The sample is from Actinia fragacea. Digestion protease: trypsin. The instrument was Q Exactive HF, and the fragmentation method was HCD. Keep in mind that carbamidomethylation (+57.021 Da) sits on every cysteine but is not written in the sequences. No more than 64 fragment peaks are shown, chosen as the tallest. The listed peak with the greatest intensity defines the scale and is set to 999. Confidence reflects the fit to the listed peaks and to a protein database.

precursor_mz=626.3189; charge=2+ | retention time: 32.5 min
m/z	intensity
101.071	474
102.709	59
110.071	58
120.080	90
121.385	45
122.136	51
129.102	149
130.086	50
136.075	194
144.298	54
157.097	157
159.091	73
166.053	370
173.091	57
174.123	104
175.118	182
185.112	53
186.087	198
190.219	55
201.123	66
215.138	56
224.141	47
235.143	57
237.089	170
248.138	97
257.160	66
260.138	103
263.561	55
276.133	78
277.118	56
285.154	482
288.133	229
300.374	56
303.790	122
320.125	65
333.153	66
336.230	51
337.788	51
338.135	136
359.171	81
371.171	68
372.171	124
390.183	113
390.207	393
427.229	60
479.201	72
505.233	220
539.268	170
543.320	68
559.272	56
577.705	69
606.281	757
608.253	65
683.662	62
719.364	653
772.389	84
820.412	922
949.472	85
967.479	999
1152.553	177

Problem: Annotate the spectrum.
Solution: 175.12 y1+ +R, 390.21 y3+ +SQ, 505.23 y4+ +D, 606.28 y5+ +T, 719.36 y6+ +L, 820.41 y7+ +T, 967.48 y8+ +F, 1152.55 y10+ +GQ, 157.10 b2+ +VG, 285.15 b3+ +Q, 539.27 y9-H2O++, 129.10 a2+, 257.16 a3+, 186.09 int. GQ, 215.14 int. TL, 248.14 int. QF-CO, 276.13 int. QF, 333.15 int. GQF, 101.07 Imm-Q, 120.08 Imm-F

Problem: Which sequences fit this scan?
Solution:
1. VGQFTLTDSQR	confident

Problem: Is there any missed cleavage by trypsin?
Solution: Missed cleavages: none.

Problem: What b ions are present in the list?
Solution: b2 and b3.

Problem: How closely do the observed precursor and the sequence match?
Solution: The calculated m/z is 626.3200, so the error is -1.8 ppm.